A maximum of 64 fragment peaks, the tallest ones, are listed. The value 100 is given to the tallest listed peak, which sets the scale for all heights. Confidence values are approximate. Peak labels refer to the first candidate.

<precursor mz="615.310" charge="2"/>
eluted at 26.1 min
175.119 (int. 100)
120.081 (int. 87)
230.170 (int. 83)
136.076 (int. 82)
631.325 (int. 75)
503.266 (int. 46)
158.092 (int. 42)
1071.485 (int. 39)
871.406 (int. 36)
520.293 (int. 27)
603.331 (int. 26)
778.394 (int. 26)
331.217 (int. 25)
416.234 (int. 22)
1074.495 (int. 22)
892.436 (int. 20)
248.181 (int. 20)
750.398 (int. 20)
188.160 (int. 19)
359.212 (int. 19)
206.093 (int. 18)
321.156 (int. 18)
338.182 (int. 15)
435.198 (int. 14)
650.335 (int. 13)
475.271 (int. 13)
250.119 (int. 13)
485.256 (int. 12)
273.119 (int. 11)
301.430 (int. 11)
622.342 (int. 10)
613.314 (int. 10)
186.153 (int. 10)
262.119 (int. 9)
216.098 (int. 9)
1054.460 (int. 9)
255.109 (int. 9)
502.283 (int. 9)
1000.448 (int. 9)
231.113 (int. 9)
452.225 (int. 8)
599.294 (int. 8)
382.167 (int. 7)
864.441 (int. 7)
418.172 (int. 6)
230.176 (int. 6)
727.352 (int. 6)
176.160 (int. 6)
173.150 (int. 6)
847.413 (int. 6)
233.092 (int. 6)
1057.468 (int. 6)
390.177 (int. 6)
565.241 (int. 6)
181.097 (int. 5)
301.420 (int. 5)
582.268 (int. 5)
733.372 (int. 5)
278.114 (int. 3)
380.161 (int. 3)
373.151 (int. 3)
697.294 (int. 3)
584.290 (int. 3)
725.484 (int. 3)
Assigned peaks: 175.119 y1 +R | 338.182 y2 +Y | 452.225 y3 +N | 599.294 y4 +F | 727.352 y5 +Q | 871.406 y7 +GS | 359.212 b1 +[+229.1629]-E | 416.234 b2 +G | 503.266 b3 +S | 631.325 b4 +Q | 778.394 b5 +F | 892.436 b6 +N | 158.092 y1-NH3 | 321.156 y2-NH3 | 435.198 y3-NH3 | 582.268 y4-NH3 | 485.256 b3-H2O | 613.314 b4-H2O | 331.217 a1 | 475.271 a3 | 603.331 a4 | 750.398 a5 | 864.441 a6 | 216.098 int. SQ | 250.119 int. NY-CO | 255.109 int. GSQ-H2O | 262.119 int. FN | 273.119 int. GSQ | 278.114 int. NY | 390.177 int. QFN | 120.081 imm(F) | 136.076 imm(Y) | 230.170 cleaved tag
Assignment: [+229.1629]-EGSQFNYR (very high, 99%)
Calculated mass: 1228.6039 Da
Share of listed intensity explained: 74%
Bond coverage: 7 of 7
Protein match: Signal-induced proliferation-associated 1-like protein 2 (Sipa1l2, Q80TE4)
Neutral mass: 1228.605 Da
Residues the ladder does not order: none

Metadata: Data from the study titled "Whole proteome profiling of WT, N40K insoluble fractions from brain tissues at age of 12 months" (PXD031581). The biological material was derived from Mus musculus. Experimental condition: run type: fraction series; material: hippocampus; time: 12 months of age; extract: RIPA-insoluble fraction (8 M urea, 2% SDS); tmt mix: wild type and N40K transgenic; fraction: 28. The proteins were cleaved with trypsin. The fragmentation method was HCD, and the measurements were made on Q Exactive HF.